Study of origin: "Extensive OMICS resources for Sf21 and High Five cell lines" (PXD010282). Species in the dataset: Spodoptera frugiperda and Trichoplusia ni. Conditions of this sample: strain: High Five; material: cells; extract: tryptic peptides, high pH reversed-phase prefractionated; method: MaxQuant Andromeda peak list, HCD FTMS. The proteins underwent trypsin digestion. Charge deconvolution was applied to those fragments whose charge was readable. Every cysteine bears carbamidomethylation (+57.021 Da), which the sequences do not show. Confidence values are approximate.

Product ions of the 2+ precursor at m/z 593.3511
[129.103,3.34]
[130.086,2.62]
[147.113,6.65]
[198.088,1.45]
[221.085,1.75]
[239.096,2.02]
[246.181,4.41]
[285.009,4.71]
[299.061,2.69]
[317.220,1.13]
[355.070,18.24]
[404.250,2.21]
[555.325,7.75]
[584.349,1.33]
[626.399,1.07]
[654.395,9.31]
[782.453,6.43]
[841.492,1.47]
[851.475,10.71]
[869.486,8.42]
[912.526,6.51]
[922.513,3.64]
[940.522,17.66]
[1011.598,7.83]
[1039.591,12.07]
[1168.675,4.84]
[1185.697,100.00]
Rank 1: RGELVVQSAVK [99%]
Mods: none
Molecular formula: C51H92N16O16
Explained intensity: 86%
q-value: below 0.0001
Protein match: Ecdysteroid-phosphate phosphatase (LOC113498900, A0A7E5W3N1)
Protein positions: 610-620
Protein's organism: Trichoplusia ni
Observed mass: 1184.688 Da
Labelled peaks:
[129.103,3.34] [y1-H2O]
[130.086,2.62] [y1-NH3]
[147.113,6.65] [y1]
[198.088,1.45] [unassigned]
[221.085,1.75] [unassigned]
[239.096,2.02] [unassigned]
[246.181,4.41] [y2]
[285.009,4.71] [unassigned]
[299.061,2.69] [unassigned]
[317.220,1.13] [y3]
[355.070,18.24] [unassigned]
[404.250,2.21] [y4]
[555.325,7.75] [b5]
[584.349,1.33] [p-H2O(2+)]
[626.399,1.07] [a6]
[654.395,9.31] [b6]
[782.453,6.43] [b7]
[841.492,1.47] [a8]
[851.475,10.71] [b8-H2O]
[869.486,8.42] [b8]
[912.526,6.51] [a9]
[922.513,3.64] [b9-H2O]
[940.522,17.66] [b9]
[1011.598,7.83] [a10]
[1039.591,12.07] [b10]
[1168.675,4.84] [unassigned]
[1185.697,100.00] [p]